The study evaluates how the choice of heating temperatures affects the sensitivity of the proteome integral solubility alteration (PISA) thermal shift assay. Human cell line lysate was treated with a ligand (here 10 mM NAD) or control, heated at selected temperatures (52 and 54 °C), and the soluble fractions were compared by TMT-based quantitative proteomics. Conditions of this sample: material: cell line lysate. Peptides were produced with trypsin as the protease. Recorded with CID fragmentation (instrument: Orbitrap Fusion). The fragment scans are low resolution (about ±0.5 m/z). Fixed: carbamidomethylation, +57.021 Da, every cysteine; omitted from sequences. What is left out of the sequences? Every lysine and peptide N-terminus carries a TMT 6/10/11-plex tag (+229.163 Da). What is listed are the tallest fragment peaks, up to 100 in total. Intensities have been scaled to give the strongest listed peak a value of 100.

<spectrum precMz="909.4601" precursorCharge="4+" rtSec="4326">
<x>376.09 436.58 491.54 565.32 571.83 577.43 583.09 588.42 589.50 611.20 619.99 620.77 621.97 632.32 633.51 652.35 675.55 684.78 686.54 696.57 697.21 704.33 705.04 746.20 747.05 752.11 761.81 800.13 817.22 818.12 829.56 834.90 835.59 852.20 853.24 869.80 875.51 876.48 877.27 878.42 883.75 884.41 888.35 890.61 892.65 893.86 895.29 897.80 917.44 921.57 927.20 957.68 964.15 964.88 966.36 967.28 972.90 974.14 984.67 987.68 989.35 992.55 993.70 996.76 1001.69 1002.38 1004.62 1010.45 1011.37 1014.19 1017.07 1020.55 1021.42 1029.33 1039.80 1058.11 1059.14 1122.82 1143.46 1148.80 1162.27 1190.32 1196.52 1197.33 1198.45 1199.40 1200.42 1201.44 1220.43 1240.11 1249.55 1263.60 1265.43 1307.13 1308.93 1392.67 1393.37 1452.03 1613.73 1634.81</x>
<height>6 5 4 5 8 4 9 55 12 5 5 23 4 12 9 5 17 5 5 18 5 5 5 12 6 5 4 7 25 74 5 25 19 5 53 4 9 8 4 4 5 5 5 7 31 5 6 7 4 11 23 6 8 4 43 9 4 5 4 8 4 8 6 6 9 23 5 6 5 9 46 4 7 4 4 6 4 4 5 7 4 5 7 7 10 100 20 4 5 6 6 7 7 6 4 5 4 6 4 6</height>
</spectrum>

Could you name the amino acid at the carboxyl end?
Lysine, symbol K.

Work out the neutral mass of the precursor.
3633.811 Da, the result of (m/z minus 1.00728) times 4.

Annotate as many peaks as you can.
ion	m/z
y1+	376.09
y3+	588.42
y4+	675.55
y5+	746.20
y6+	875.51
y10++	620.77
y14++	834.90
y15++	892.65
y16++	966.36
y17++	1001.69
y18++	1058.11
b8++	583.09
b9+	1263.60
b9++	632.32
b10+	1392.67
b13++	853.24
b19++	1198.45
y17-H2O++	992.55
y3+ iso1	589.50
y5+ iso1	747.05

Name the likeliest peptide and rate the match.
NPVNYFAEVEQIAFDPSNMPPGIEASPDK (0.99)